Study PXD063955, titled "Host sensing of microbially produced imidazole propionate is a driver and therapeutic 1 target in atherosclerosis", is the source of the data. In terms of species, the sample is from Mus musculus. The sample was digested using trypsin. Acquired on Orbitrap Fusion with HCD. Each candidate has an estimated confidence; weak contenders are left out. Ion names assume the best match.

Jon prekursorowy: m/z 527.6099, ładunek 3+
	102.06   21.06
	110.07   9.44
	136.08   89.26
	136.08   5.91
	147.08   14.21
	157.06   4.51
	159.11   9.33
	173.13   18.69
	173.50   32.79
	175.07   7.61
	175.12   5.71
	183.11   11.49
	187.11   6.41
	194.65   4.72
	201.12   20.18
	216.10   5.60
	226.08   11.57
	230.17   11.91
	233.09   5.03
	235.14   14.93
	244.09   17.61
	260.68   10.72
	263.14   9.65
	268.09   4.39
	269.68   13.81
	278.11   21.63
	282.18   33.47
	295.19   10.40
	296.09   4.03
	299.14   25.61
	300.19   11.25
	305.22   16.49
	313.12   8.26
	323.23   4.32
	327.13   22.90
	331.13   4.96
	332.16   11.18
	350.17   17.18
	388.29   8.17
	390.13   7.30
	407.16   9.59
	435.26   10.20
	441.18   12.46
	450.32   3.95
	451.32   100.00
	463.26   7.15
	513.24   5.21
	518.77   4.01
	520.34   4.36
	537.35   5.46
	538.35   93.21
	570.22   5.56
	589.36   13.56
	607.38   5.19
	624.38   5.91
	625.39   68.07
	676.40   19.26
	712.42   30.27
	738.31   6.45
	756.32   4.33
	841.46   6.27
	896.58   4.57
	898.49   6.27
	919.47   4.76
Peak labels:
102.06	E immonium
136.08	Y immonium
147.08	int. SS-CO
157.06	int. SS-H2O
159.11	int. SV-CO
173.13	a(2)+
175.07	int. SS
183.11	b(2)-H2O+
187.11	int. SV
201.12	b(2)+
216.10	int. NE-CO
226.08	int. NE-H2O
235.14	int. VY-CO
244.09	int. NE
260.68	y(2)-H2O++
263.14	int. VY
269.68	y(2)++
278.11	int. YN
282.18	b(3)-H2O+
299.14	int. YY-CO
300.19	b(3)+
305.22	intact tag
313.12	int. NES-H2O
327.13	int. YY
331.13	int. NES
332.16	int. SVY-H2O
350.17	int. SVY
407.16	int. YNE
435.26	a(4)+
441.18	int. YYN
451.32	y(1)+
463.26	b(4)+
513.24	int. SVYY
520.34	y(2)-H2O+
538.35	y(2)+
570.22	int. YYNE
607.38	y(3)-H2O+
625.39	y(3)+
712.42	y(4)+
841.46	y(5)+
What it could be: {"ISVYYNESSSK(+304.21)": "99%"}
Mods: a TMTpro tag on K11; Calculated mass: 1579.8054 Da; Matched intensity: 81%; Protein: Tubulin beta-6 chain (Tubb6, Q922F4); Location: 47-57; Protein's organism: Mus musculus; Precursor neutral mass: 1579.808 Da; Residues the ladder does not order: I1-S2, Y5-N6